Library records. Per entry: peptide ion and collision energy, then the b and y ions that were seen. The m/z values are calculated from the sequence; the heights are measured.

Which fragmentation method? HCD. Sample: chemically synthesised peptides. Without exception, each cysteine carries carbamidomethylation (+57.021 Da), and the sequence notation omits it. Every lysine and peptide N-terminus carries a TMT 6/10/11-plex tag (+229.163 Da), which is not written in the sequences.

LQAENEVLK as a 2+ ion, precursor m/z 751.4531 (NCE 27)
343.254	83	b1
376.276	100	y1
471.313	51	b2
489.360	48	y2
542.350	26	b3
588.428	39	y3
671.393	38	b4
717.471	10	y4
785.435	12	b5
831.514	64	y5
914.478	38	b6
960.556	24	y6
1013.547	30	b7
1031.593	33	y7
1126.631	29	b8
1159.652	46	y8

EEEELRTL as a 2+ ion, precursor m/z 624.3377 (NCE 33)
132.102	4	y1
233.150	19	y2
359.213	16	b1
389.251	13	y3
488.255	20	b2
502.335	76	y4
508.267	59	b6²⁺
558.790	13	b7²⁺
617.298	32	b3
631.377	12	y5
746.341	100	b4
760.420	14	y6
859.425	25	b5
889.463	20	y7

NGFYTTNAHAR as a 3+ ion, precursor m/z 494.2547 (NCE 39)
175.119	18	y1
192.111	7	y3²⁺
227.630	4	y4²⁺
246.156	15	y2
284.651	3	y5²⁺
335.175	3	y6²⁺
344.213	9	b1
383.215	20	y3
385.699	1	y7²⁺
401.235	62	b2
454.252	22	y4
548.303	100	b3
568.295	33	y5
669.343	28	y6
711.366	27	b4
770.390	17	y7
812.414	6	b5
913.462	1	b6
933.454	2	y8
1027.505	1	b7

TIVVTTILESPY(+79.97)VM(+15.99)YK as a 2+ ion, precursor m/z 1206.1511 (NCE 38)
331.218	56	b1
376.276	75	y1
444.302	87	b2
539.339	34	y2
543.370	100	b3
642.439	78	b4
686.374	8	y3
743.486	40	b5
844.534	25	b6
957.618	21	b7
1070.702	23	b8
1199.745	25	b9
1212.557	10	y7
1286.777	13	b10

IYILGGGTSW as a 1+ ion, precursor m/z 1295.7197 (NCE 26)
343.254	20	b1
506.318	34	b2
564.241	3	y6
619.402	73	b3
677.325	9	y7
732.486	100	b4
789.507	40	b5
790.409	5	y8
846.529	26	b6
903.550	28	b7
953.473	14	y9
1004.598	53	b8
1091.630	50	b9

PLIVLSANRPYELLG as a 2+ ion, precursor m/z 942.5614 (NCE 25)
440.307	12	b2
553.391	25	b3
597.382	11	b9²⁺
652.460	19	b4
691.366	6	y6
727.440	3	b11²⁺
765.544	17	b5
791.961	23	b12²⁺
848.503	36	b13²⁺
852.576	6	b6
905.045	100	b14²⁺
961.510	6	y8
1032.547	6	y9
1119.579	18	y10
1193.757	4	b9
1232.663	11	y11
1331.732	18	y12
1444.816	6	y13
1557.900	4	y14

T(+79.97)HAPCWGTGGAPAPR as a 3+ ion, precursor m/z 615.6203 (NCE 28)
175.119	20	y1
220.634	7	y4²⁺
272.172	6	y2
274.625	7	b2²⁺
310.144	11	b3²⁺
343.209	2	y3
358.670	5	b4²⁺
411.184	10	b1
438.685	49	b5²⁺
440.262	39	y4
485.249	4	y10²⁺
531.725	9	b6²⁺
548.243	12	b2
560.236	13	b7²⁺
565.264	5	y11²⁺
568.320	26	y6
613.790	73	y12²⁺
619.280	100	b3
625.342	64	y7
639.270	5	b9²⁺
649.309	11	y13²⁺
667.781	6	b10²⁺
703.300	7	b11²⁺
726.389	37	y8
783.411	82	y9
876.364	10	b5
969.490	31	y10
1129.521	9	y11
1226.573	7	y12

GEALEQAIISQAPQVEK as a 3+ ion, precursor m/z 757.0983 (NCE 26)
376.276	8	y1
415.253	63	y5²⁺
450.771	9	y6²⁺
505.318	16	y2
514.801	1	y7²⁺
558.317	3	y8²⁺
600.355	3	b4
604.387	10	y3
614.859	2	y9²⁺
729.398	4	b5
732.445	3	y4
829.498	100	y5
857.457	4	b6
900.535	16	y6
928.494	20	b7
1028.594	5	y7
1041.578	17	b8
1115.626	7	y8
1154.662	7	b9
1228.710	4	y9
1241.694	3	b10
1369.752	2	b11
1440.790	8	b12